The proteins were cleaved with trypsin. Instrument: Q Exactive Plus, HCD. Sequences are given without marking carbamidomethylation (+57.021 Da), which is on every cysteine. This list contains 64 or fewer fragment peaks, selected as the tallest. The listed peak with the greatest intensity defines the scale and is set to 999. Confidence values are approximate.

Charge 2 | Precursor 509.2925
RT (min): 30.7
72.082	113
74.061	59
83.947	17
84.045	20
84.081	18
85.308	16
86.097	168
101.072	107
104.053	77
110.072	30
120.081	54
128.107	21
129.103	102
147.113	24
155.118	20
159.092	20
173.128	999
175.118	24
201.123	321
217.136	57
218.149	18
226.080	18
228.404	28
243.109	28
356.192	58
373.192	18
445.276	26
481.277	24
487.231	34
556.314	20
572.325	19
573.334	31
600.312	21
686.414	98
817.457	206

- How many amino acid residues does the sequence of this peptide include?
  Residue count: 9.

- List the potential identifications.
  TVMLQNIAK - 99%

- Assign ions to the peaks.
  immonium V (72.082), a1+ (74.061), immonium Q-NH3 (84.045), immonium K-NH3 (84.081), immonium L/I (86.097), immonium Q (101.072), immonium M (104.053), y1-H2O+ (129.103), y1+ (147.113), a2+ (173.128), b2+ (201.123), y2+ (218.149), int(QN) (243.109), int(LQN) (356.192), int(MLQ) (373.192), y4+ (445.276), int(MLQN) (487.231), y5+ (573.334), y6+ (686.414), y7+ (817.457)

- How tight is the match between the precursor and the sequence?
  The theoretical m/z is 509.2917, which gives an error of +1.6 ppm.

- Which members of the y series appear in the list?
  y1, y2, y4, y5, y6 and y7.

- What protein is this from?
  Transcription termination factor Rho (rho, A0A0H3CG88), residues 244 to 252.

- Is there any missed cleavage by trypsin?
  None were missed.